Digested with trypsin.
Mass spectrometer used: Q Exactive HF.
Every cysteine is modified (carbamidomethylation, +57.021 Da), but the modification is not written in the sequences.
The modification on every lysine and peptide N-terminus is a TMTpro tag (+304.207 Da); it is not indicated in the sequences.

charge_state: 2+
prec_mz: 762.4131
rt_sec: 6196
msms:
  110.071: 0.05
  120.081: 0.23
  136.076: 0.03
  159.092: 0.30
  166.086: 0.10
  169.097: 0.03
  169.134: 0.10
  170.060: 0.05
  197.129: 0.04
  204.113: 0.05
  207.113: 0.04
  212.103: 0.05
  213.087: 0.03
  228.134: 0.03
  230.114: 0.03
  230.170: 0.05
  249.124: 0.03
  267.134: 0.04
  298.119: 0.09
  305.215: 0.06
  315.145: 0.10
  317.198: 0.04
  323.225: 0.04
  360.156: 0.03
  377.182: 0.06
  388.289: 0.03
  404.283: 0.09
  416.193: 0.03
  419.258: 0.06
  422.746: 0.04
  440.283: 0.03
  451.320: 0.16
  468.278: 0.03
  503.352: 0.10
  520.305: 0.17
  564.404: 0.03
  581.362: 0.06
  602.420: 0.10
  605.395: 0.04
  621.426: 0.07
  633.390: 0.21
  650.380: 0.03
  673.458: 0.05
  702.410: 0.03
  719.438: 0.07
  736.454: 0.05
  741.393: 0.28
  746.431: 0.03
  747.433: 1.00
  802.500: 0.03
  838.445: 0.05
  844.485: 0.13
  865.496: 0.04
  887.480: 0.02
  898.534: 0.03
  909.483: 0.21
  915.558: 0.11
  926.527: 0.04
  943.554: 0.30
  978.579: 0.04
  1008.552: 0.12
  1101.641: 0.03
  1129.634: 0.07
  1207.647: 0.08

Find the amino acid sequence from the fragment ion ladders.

Precursor record: m/z 762.4131 | charge 2+ | neutral mass 1522.812 Da.

For the b series, read from the N-terminus and start from a proton (1.007):
b1 419.258: +418.251 = N with the terminal +304.21
b2 520.305: +101.047 = T
b3 633.390: +113.085 = L/I
b4 747.433: +114.043 = N
b5 844.485: +97.052 = P
b6 943.554: +99.069 = V
b7 1129.634: +186.080 = W
MH+ minus water minus the last b ion: 376.17 = an unread stretch

Result: NTLNPVW[376.17 Da], incomplete where a mass is shown. Any L could be I.

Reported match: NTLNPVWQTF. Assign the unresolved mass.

Gap 376.17 -> QTF (376.175)
Whole peptide: calculated 1522.810 Da, measured 1522.812.

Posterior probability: 99%
Peaks accounted for: y1 = 166.09; y2 = 267.13; b1 = 419.26; b2 = 520.31; b3 = 633.39; b4 = 747.43; b5 = 844.49; b6 = 943.55; b7 = 1129.63; y2-H2O = 249.12; y3-H2O = 377.18; b6-NH3 = 926.53; a3 = 605.40; a4 = 719.44; a6 = 915.56; a7 = 1101.64; int. PV-CO = 169.13; int. PV = 197.13; int. NP = 212.10; int. LN = 228.13; int. QT = 230.11; int. WQ = 315.15; int. WQT = 416.19; immonium F = 120.08; immonium W = 159.09; tag ion = 305.22